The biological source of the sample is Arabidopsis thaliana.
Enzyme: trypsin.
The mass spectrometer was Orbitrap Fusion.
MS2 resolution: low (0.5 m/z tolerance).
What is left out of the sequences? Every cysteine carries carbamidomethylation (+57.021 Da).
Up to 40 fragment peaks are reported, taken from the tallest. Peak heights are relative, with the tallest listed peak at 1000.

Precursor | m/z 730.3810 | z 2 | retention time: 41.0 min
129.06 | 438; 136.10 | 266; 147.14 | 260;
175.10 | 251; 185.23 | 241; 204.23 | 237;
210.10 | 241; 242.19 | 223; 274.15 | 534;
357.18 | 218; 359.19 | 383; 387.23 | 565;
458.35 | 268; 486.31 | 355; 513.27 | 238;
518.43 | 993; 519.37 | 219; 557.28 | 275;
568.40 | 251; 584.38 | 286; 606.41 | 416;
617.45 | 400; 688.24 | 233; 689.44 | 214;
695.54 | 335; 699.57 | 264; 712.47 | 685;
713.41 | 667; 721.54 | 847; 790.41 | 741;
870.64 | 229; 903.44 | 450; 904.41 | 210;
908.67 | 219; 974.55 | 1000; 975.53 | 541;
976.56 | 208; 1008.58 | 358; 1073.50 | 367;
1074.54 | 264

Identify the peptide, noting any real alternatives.
ASDLVALSGGHTFGK
Posterior probability: 0.99

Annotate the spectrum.
129.06 → y1-H2O
147.14 → y1
204.23 → y2
274.15 → b3
359.19 → a4
387.23 → b4
458.35 → a5
486.31 → b5
557.28 → b6
721.54 → parent-H2O^2+
790.41 → y8
903.44 → y9
904.41 → y9 iso1
974.55 → y10
975.53 → y10 iso1
1008.58 → b11
1073.50 → y11
1074.54 → y11 iso1